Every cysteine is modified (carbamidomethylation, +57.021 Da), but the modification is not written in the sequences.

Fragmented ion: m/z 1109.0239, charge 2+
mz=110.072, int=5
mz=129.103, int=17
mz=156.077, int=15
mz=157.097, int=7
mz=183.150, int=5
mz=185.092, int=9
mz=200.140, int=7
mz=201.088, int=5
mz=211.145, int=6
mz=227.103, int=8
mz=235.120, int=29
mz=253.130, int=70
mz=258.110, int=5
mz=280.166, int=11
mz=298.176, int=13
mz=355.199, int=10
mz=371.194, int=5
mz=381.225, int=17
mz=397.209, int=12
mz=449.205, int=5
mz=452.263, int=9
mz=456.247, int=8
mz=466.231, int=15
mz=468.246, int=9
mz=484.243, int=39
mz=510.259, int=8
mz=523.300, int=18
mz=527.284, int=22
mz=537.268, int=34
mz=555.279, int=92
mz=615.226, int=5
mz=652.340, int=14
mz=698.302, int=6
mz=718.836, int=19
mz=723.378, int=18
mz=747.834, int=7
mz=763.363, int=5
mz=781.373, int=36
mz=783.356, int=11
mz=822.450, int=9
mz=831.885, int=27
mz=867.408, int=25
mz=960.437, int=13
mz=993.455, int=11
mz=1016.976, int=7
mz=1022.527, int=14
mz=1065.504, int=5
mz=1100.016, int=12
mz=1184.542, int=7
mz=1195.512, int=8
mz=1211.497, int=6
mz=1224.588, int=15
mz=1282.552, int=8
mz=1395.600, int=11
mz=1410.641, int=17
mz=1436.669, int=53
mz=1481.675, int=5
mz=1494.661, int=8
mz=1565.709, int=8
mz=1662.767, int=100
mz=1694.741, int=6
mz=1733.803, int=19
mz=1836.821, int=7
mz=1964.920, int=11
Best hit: SPLGEAPEPDSDAEVAEAAKPH
Assignment confidence: 0.99
Modified residues: none | Chemical formula: C94H145N25O37 | Intensity explained: 90% | Cleavages seen: 18 of 21 | Protein's organism: Homo sapiens | Precursor neutral mass: 2216.033 Da | Order taken from the database: P9-D10, S11-D12, A13-E14
Peaks accounted for:
1662.767,y(16)+
555.279,b(6)+
253.130,y(2)+
1436.669,y(14)+
484.243,b(5)+
781.373,b(8)+
537.268,b(6)-H2O+
235.120,y(2)-H2O+
831.885,y(16)++
867.408,y(17)++
527.284,a(6)+
718.836,y(14)++
1733.803,y(17)+
723.378,y(7)+
523.300,y(5)+
381.225,y(3)+
156.077,y(1)+
1224.588,y(12)+
466.231,b(5)-H2O+
1022.527,y(10)+
960.437,y(19)++
298.176,b(3)+
1100.016,prec-H2O++
397.209,internal PLGE
280.166,b(3)-H2O+
783.356,y(15)++
1964.920,b(20)+
1395.600,b(14)+
993.455,b(10)+
355.199,b(4)+
822.450,y(8)+
185.092,b(2)+
452.263,y(4)+
468.246,internal PLGEA
1494.661,b(15)+
456.247,a(5)+
1565.709,b(16)+
227.103,internal PE
1195.512,b(12)+
1836.821,b(19)+
157.097,a(2)+
200.140,internal AK
1016.976,y(20)++
211.145,internal PL
1694.741,b(17)+
201.088,internal EA
615.226,internal PDSDAE
371.194,internal LGEA
763.363,b(8)-H2O+
183.150,internal PL-CO
1065.504,y(21)++
258.110,internal GEA
110.072,immonium H

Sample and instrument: In terms of species, the sample is from Homo sapiens. Fragmentation technique: HCD.